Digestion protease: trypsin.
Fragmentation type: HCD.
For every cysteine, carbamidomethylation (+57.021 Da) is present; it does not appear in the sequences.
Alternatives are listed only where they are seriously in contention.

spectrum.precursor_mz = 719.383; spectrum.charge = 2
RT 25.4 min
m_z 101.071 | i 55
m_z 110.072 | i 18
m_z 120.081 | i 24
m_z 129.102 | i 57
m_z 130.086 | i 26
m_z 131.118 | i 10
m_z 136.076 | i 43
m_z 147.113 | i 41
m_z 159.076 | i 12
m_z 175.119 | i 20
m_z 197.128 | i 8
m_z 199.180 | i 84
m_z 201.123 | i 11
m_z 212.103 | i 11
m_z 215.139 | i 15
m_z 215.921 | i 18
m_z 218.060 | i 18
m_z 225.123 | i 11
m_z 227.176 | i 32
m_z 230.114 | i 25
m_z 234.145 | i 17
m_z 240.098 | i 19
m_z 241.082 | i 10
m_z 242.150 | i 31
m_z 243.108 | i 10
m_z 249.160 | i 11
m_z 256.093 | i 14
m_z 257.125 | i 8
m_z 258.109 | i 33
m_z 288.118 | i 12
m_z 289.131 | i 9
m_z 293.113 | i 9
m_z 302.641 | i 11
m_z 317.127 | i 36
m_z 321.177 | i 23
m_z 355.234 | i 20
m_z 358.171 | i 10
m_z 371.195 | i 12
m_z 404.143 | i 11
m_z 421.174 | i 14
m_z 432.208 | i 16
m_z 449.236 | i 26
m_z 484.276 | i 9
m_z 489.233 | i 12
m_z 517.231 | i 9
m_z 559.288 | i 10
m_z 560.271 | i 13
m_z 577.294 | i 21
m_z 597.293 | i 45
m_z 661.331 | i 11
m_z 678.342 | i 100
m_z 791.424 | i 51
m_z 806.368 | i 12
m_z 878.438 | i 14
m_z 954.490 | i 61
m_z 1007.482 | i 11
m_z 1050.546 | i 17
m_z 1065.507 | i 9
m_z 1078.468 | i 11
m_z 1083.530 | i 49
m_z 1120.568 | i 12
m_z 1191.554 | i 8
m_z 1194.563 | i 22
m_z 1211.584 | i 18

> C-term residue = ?
It is lysine (K).

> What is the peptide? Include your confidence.
ILQEYITQQSSK, probability 0.99

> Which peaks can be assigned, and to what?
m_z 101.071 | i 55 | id Q immonium
m_z 110.072 | i 18 | id none
m_z 120.081 | i 24 | id none
m_z 129.102 | i 57 | id y1-H2O
m_z 130.086 | i 26 | id y1-NH3
m_z 131.118 | i 10 | id none
m_z 136.076 | i 43 | id Y immonium
m_z 147.113 | i 41 | id y1
m_z 159.076 | i 12 | id none
m_z 175.119 | i 20 | id none
m_z 197.128 | i 8 | id int(IT-H2O)
m_z 199.180 | i 84 | id a2
m_z 201.123 | i 11 | id none
m_z 212.103 | i 11 | id int(TQ-H2O)
m_z 215.139 | i 15 | id int(IT)
m_z 215.921 | i 18 | id none
m_z 218.060 | i 18 | id none
m_z 225.123 | i 11 | id none
m_z 227.176 | i 32 | id b2
m_z 230.114 | i 25 | id int(TQ)
m_z 234.145 | i 17 | id y2
m_z 240.098 | i 19 | id int(QE-H2O)
m_z 241.082 | i 10 | id none
m_z 242.150 | i 31 | id int(LQ)
m_z 243.108 | i 10 | id none
m_z 249.160 | i 11 | id none
m_z 256.093 | i 14 | id none
m_z 257.125 | i 8 | id int(QQ)
m_z 258.109 | i 33 | id int(QE)
m_z 288.118 | i 12 | id none
m_z 289.131 | i 9 | id none
m_z 293.113 | i 9 | id int(EY)
m_z 302.641 | i 11 | id none
m_z 317.127 | i 36 | id none
m_z 321.177 | i 23 | id y3
m_z 355.234 | i 20 | id b3
m_z 358.171 | i 10 | id int(TQQ)
m_z 371.195 | i 12 | id int(LQE)
m_z 404.143 | i 11 | id none
m_z 421.174 | i 14 | id int(QEY)
m_z 432.208 | i 16 | id y4-NH3
m_z 449.236 | i 26 | id y4
m_z 484.276 | i 9 | id b4
m_z 489.233 | i 12 | id none
m_z 517.231 | i 9 | id none
m_z 559.288 | i 10 | id y5-H2O
m_z 560.271 | i 13 | id y5-NH3
m_z 577.294 | i 21 | id y5
m_z 597.293 | i 45 | id y10-H2O^2
m_z 661.331 | i 11 | id none
m_z 678.342 | i 100 | id y6
m_z 791.424 | i 51 | id y7
m_z 806.368 | i 12 | id none
m_z 878.438 | i 14 | id none
m_z 954.490 | i 61 | id y8
m_z 1007.482 | i 11 | id none
m_z 1050.546 | i 17 | id none
m_z 1065.507 | i 9 | id none
m_z 1078.468 | i 11 | id none
m_z 1083.530 | i 49 | id y9
m_z 1120.568 | i 12 | id none
m_z 1191.554 | i 8 | id none
m_z 1194.563 | i 22 | id y10-NH3
m_z 1211.584 | i 18 | id y10

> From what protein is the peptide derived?
Clathrin coat assembly protein ap 1 (EmuJ_000044900, A0A087VWU2), residues 130 to 141.

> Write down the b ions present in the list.
b2, b3 and b4.